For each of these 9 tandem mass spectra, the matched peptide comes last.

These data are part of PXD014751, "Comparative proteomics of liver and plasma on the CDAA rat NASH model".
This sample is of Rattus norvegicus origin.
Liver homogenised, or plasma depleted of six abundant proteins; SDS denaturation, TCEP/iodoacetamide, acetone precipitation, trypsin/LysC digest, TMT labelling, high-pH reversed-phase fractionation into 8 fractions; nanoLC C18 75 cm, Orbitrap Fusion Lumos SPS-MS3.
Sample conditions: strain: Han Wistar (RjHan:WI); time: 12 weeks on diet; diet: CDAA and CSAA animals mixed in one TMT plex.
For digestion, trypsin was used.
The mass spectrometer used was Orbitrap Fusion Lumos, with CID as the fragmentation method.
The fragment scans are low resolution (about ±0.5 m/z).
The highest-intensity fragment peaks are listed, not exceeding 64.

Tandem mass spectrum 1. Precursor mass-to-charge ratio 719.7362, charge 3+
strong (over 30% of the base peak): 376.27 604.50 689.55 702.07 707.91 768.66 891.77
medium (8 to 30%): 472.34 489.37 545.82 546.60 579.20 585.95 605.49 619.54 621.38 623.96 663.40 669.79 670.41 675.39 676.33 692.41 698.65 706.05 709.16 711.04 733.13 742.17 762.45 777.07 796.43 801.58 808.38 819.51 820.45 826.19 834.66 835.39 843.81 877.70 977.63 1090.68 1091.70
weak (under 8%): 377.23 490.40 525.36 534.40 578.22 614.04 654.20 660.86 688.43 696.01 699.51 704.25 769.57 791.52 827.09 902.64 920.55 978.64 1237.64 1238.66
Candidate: (+229.16)-WVYLEGIFTGSADIK(+229.16) (99%)
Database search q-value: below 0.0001
Order not fixed by the main ion series: W1-L4, E5-G6, F8-T9
Matched peaks: {"y1": 376.27, "y1 isotope": 377.23, "y2-NH3": 472.34, "y2": 489.37, "y2 isotope": 490.40, "y8-H2O²⁺": 525.36, "y8²⁺": 534.40, "b7²⁺": 545.82, "y3": 604.50, "y3 isotope": 605.49, "y10²⁺ or b8²⁺": 619.54, "b9-H2O²⁺": 660.86, "b9²⁺": 669.79, "y4": 675.39, "b10-H2O²⁺": 689.55, "b10²⁺": 698.65, "b11-H2O²⁺": 733.13, "b11²⁺": 742.17, "y5": 762.45, "b12-H2O²⁺": 768.66, "b4": 791.52, "y6": 819.51, "y6 isotope": 820.45, "b14²⁺": 891.77, "b6": 977.63, "b6 isotope": 978.64, "b7": 1090.68, "b7 isotope": 1091.70}

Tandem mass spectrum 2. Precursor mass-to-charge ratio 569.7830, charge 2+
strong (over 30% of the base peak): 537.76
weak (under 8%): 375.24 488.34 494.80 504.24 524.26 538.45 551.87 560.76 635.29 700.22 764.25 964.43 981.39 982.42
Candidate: (+229.16)-EM(+15.99)EESIR (90%)
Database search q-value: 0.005
Order not fixed by the main ion series: E1-E3, S5-I6
Matched peaks: {"y3": 375.24, "y4": 504.24, "precursor-H2O²⁺": 560.76, "b3": 635.29, "b4": 764.25, "b6": 964.43}

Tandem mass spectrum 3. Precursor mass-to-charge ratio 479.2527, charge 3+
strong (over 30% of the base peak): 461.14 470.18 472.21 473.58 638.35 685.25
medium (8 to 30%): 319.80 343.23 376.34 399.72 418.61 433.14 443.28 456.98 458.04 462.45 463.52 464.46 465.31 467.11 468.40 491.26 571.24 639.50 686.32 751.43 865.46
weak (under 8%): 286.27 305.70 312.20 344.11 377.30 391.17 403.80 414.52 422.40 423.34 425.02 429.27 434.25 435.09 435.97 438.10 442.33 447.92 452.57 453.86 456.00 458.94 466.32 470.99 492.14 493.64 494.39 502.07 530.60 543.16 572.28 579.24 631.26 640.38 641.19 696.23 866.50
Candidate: (+229.16)-NFFINVC(+57.02)HR (99%)
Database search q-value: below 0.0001
Order not fixed by the main ion series: N1-F2
Matched peaks: {"y4²⁺": 286.27, "y2": 312.20, "b3²⁺": 319.80, "y5²⁺": 343.23, "b4²⁺": 376.34, "y6²⁺": 399.72, "b5²⁺": 433.14, "y3": 472.21, "b2": 491.26, "b2 isotope": 492.14, "y4": 571.24, "y4 isotope": 572.28, "b8²⁺": 631.26, "b3": 638.35, "b3 isotope": 639.50, "y5": 685.25, "y5 isotope": 686.32, "b4": 751.43, "b5": 865.46, "b5 isotope": 866.50}

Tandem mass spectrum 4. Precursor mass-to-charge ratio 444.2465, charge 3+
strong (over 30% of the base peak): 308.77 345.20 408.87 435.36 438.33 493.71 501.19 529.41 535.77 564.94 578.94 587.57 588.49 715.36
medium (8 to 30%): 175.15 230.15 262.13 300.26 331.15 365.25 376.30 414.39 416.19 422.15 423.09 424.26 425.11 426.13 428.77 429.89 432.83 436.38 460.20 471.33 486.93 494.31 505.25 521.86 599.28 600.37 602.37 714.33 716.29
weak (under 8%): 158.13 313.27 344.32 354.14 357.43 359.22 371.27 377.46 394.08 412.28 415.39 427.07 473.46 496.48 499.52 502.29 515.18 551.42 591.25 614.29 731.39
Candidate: (+229.16)-DVGVDREGVR (99%)
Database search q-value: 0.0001
Order not fixed by the main ion series: V2-V4
Matched peaks: {"y1-NH3": 158.13, "y1": 175.15, "y5²⁺": 308.77, "y3-H2O": 313.27, "y3": 331.15, "b1": 345.20, "y7²⁺ or a2": 416.19, "precursor-H2O³⁺": 438.33, "y4": 460.20, "y9²⁺": 493.71, "b3 or b7²⁺": 501.19, "b8²⁺": 529.41, "b9²⁺": 578.94, "y5-NH3": 599.28, "b4": 600.37, "y6-NH3": 714.33, "b5": 715.36, "b5 isotope": 716.29, "y6": 731.39}

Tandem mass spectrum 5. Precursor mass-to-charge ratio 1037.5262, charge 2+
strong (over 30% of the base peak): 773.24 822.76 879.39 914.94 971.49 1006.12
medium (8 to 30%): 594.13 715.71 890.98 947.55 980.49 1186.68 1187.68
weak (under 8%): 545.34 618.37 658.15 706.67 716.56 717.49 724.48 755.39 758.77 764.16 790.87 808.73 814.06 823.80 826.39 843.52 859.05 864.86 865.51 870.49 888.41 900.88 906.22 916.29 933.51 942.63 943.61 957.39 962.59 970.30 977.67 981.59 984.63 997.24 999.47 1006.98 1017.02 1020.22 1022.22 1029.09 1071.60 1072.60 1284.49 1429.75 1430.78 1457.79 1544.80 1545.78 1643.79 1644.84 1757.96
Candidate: (+229.16)-SRLEQVEDQDDVIALD (99%)
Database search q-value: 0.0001
Order not fixed by the main ion series: S1-V6, Q9-D10, I13-A14
Matched peaks: {"b8²⁺": 594.13, "b4 or b10²⁺": 715.71, "b11²⁺": 773.24, "b12²⁺": 822.76, "b5-NH3": 826.39, "y15²⁺ or b13²⁺": 879.39, "y8": 888.41, "b14²⁺": 914.94, "b6": 942.63, "b6 isotope": 943.61, "b15²⁺": 971.49, "b7": 1071.60, "b8": 1186.68, "b10": 1429.75, "b11": 1544.80, "b11 isotope": 1545.78}

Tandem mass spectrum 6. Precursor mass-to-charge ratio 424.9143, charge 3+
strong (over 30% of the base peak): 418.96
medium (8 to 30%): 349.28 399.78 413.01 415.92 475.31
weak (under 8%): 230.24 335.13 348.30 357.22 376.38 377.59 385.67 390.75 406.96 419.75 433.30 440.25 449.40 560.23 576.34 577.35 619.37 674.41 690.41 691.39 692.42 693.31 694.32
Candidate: (+229.16)-AGSDHTVK(+229.16) (95%)
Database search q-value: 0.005
Order not fixed by the main ion series: A1-D4
Matched peaks: {"y4-H2O²⁺": 348.30, "b5²⁺": 349.28, "y1": 376.38, "b6-H2O²⁺": 390.75, "b6²⁺": 399.78, "precursor-H2O³⁺": 418.96, "y2": 475.31, "b4": 560.23, "y3": 576.34, "y3 isotope": 577.35}

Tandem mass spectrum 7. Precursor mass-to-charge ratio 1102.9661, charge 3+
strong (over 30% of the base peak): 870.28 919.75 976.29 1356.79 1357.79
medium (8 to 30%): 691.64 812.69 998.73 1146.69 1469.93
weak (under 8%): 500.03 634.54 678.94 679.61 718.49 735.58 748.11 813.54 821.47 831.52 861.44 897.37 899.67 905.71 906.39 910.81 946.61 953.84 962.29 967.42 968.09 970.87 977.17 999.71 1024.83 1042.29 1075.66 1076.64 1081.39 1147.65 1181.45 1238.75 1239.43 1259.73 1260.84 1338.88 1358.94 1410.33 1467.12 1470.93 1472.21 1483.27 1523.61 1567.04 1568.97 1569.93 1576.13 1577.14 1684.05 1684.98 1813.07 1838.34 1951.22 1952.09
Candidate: (+229.16)-LAQK(+229.16)VPTANLEDVLPLAEDLTEILSR (99%)
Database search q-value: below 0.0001
Order not fixed by the main ion series: L1-K4, P6-A8, T21-E22, I23-R26
Matched peaks: {"b5²⁺": 500.03, "b8²⁺": 634.54, "y12²⁺": 678.94, "b9²⁺": 691.64, "y6": 718.49, "b10²⁺": 748.11, "b11²⁺": 812.69, "y7": 831.52, "b12²⁺": 870.28, "b4": 899.67, "b13-H2O²⁺": 910.81, "b13²⁺": 919.75, "y8": 946.61, "b14²⁺": 976.29, "b5": 998.73, "b5 isotope": 999.71, "b15²⁺": 1024.83, "y9": 1075.66, "y9 isotope": 1076.64, "b16²⁺": 1081.39, "y10": 1146.69, "y10 isotope": 1147.65, "b18²⁺": 1181.45, "b19²⁺": 1238.75, "y11": 1259.73, "y11 isotope": 1260.84, "y12-H2O": 1338.88, "y12": 1356.79, "y12 isotope": 1357.79, "b22²⁺": 1410.33, "y13": 1469.93, "y13 isotope": 1470.93, "y14": 1568.97, "y14 isotope": 1569.93, "y15": 1684.05, "y15 isotope": 1684.98, "y16": 1813.07, "b14": 1951.22, "b14 isotope": 1952.09}

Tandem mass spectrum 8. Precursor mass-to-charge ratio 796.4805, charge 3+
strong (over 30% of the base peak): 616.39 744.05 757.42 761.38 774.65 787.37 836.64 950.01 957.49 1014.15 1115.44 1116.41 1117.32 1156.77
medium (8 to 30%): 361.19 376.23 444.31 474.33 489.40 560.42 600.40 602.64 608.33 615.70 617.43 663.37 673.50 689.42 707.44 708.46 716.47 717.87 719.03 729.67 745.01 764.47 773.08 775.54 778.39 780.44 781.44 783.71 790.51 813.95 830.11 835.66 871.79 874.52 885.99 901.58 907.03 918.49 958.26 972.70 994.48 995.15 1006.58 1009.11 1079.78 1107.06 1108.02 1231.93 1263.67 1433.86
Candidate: (+229.16)-MITGEIK(+229.16)PSAGQVQLK(+229.16) (99%)
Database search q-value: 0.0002
Order not fixed by the main ion series: G4-E5, P8-S9, G11-Q12
Matched peaks: {"b1": 361.19, "y1": 376.23, "b2": 474.33, "y2": 489.40, "y3-NH3": 600.40, "b7²⁺": 616.39, "y4": 716.47, "b10²⁺": 744.05, "y10²⁺": 757.42, "b5": 761.38, "precursor-H2O³⁺": 790.51, "y11²⁺": 813.95, "b12²⁺": 836.64, "b6": 874.52, "b13²⁺": 885.99, "y6": 901.58, "y13²⁺": 907.03, "b14²⁺": 950.01, "y14²⁺": 957.49, "y7": 972.70, "b15²⁺": 1006.58, "y15²⁺": 1014.15, "y9": 1156.77, "b7": 1231.93}

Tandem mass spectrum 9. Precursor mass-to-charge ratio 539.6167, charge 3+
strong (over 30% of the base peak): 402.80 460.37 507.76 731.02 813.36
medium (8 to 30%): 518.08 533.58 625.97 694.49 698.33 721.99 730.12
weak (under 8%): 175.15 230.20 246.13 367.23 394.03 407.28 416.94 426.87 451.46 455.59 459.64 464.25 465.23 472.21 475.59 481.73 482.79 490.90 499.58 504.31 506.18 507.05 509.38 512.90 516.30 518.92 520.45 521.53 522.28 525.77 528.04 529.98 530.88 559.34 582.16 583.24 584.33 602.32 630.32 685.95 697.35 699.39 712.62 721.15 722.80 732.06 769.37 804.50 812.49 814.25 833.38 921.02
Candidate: (+229.16)-HSEDDGGASK(+229.16)R (99%)
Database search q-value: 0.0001
Order not fixed by the main ion series: S2-E3, A8-K10
Matched peaks: {"y1": 175.15, "y6²⁺": 402.80, "y7²⁺": 460.37, "b7²⁺": 464.25, "b8-H2O²⁺": 490.90, "y8²⁺": 518.08, "precursor-H2O³⁺": 533.58, "b3": 583.24, "b3 isotope": 584.33, "y3-NH3": 602.32, "y10²⁺": 625.97, "b4": 698.33, "b4 isotope": 699.39, "b10²⁺": 721.99, "b5": 813.36, "b5 isotope": 814.25}